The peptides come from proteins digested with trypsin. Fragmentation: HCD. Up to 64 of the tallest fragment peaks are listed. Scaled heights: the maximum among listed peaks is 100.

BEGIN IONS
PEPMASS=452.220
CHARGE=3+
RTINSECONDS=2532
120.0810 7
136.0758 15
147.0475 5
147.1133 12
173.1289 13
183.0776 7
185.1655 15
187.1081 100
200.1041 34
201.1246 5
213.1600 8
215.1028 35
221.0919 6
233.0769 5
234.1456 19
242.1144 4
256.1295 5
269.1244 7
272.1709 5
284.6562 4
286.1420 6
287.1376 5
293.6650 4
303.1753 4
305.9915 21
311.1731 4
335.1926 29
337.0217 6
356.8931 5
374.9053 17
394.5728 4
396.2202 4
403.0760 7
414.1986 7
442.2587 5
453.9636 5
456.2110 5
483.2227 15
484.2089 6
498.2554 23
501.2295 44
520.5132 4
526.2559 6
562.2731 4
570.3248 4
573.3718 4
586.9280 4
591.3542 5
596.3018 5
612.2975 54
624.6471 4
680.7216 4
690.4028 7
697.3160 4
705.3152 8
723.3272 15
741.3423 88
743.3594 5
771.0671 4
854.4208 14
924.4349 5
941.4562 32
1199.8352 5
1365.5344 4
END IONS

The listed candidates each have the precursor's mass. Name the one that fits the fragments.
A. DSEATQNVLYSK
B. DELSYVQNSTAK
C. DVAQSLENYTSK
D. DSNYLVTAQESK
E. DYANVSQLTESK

Final answer: C, DVAQSLENYTSK. Matched b and y fragment ions: 2 for A, 1 for B, 13 for C, 3 for D and 2 for E.

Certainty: 99%
Peak identities:
147.1133 → y1+
234.1456 → y2+
335.1926 → y3+
498.2554 → y4+
612.2975 → y5+
741.3423 → y6+
854.4208 → y7+
941.4562 → y8+
215.1028 → b2+
286.1420 → b3+
414.1986 → b4+
501.2295 → b5+
743.3594 → b7+
723.3272 → y6-H2O+
924.4349 → y8-NH3+
526.2559 → y9-H2O++
562.2731 → y10-NH3++
483.2227 → b5-H2O+
484.2089 → b5-NH3+
596.3018 → b6-H2O+
187.1081 → a2+
173.1289 → int(SL-CO)
200.1041 → int(AQ)
201.1246 → int(SL)
269.1244 → int(AQS-H2O)
287.1376 → int(AQS)
136.0758 → Y immonium